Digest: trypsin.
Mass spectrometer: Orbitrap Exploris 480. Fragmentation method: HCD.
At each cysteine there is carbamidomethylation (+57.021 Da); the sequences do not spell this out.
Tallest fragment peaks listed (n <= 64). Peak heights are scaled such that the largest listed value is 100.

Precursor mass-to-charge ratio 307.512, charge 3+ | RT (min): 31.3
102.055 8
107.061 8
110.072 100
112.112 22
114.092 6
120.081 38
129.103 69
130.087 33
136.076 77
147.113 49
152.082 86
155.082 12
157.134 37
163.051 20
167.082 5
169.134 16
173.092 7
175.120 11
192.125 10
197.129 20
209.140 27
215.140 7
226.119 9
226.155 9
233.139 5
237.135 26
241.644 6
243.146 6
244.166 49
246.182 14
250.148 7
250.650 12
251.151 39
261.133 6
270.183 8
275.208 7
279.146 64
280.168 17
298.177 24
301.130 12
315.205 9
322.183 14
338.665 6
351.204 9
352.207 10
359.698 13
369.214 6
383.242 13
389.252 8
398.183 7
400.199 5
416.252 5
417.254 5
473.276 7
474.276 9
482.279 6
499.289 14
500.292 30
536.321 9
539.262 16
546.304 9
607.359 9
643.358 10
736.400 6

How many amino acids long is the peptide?
It has 8 residues.

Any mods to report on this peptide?
No reportable modification.

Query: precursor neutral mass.
919.514 Da. Working: subtract the proton mass 1.00728 from the m/z, then multiply by 3.

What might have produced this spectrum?
1. AIEAFNKK, 0.99

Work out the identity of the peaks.
Imm-E = 102.06 | Imm-F = 120.08 | y1-H2O+ = 129.10 | y1-NH3+ = 130.09 | y1+ = 147.11 | a2+ = 157.13 | y2+ = 275.21 | y6-H2O++ = 359.70 | y3+ = 389.25 | y4+ = 536.32 | y5+ = 607.36 | y6+ = 736.40

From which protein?
GB1/RHD3-type G domain-containing protein (101737960, A0A8R2ANI8), residues 374 to 381; number of other genes with the same peptide: 1.

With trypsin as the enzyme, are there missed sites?
The missed-cleavage count is 1, with no cut after K7.

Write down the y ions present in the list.
y1, y2, y3, y4, y5 and y6.